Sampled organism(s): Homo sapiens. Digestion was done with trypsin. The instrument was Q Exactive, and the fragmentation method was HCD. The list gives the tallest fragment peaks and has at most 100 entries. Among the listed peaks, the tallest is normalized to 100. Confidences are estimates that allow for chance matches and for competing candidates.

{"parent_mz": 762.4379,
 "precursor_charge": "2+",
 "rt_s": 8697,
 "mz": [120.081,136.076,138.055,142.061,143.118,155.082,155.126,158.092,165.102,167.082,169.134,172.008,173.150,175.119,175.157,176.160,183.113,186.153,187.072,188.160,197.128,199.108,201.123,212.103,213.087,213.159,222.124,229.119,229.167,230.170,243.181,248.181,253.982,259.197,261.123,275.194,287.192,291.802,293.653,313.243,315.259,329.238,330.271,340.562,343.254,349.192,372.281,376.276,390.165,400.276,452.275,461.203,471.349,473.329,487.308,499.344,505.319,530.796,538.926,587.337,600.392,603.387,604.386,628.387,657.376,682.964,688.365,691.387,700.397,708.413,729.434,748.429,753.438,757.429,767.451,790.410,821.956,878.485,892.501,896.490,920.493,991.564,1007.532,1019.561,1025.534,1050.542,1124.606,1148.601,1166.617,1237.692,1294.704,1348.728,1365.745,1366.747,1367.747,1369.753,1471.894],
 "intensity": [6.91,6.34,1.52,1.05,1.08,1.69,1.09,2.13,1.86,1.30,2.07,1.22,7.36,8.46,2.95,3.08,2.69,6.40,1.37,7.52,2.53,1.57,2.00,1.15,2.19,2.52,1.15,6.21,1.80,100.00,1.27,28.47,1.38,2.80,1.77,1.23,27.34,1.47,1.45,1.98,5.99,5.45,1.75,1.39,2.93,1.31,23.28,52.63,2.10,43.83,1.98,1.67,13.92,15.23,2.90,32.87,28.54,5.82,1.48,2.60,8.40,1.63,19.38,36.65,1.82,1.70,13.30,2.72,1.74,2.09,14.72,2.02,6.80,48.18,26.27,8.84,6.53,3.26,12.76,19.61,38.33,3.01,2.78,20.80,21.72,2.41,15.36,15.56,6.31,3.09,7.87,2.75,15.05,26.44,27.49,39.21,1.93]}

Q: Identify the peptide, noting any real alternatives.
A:
  (+229.16)-GLVEEYVEK(+229.16) (confidence 99%)

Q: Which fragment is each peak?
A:
- 376.276: y1
- 505.319: y2
- 604.386: y3
- 767.451: y4
- 896.490: y5
- 1025.534: y6
- 1124.606: y7
- 1237.692: y8
- 287.192: b1
- 400.276: b2
- 499.344: b3
- 628.387: b4
- 757.429: b5
- 920.493: b6
- 1019.561: b7
- 1148.601: b8
- 487.308: y2-H2O
- 878.485: y5-H2O
- 1007.532: y6-H2O
- 259.197: a1
- 372.281: a2
- 471.349: a3
- 600.392: a4
- 729.434: a5
- 892.501: a6
- 991.564: a7
- 753.438: parent-H2O²⁺
- 201.123: internal VE-CO
- 213.159: internal LV
- 229.119: internal VE
- 136.076: immonium Y
- 230.170: tag ion

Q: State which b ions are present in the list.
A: b1, b2, b3, b4, b5, b6, b7 and b8.

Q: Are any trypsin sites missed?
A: No site was missed.

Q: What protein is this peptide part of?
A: Mapk-regulated corepressor-interacting protein 1 (MCRIP1, C9JLW8), residues 61 to 69.

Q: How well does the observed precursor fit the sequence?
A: Since the calculated m/z is 762.4397, the error works out to -2.4 ppm.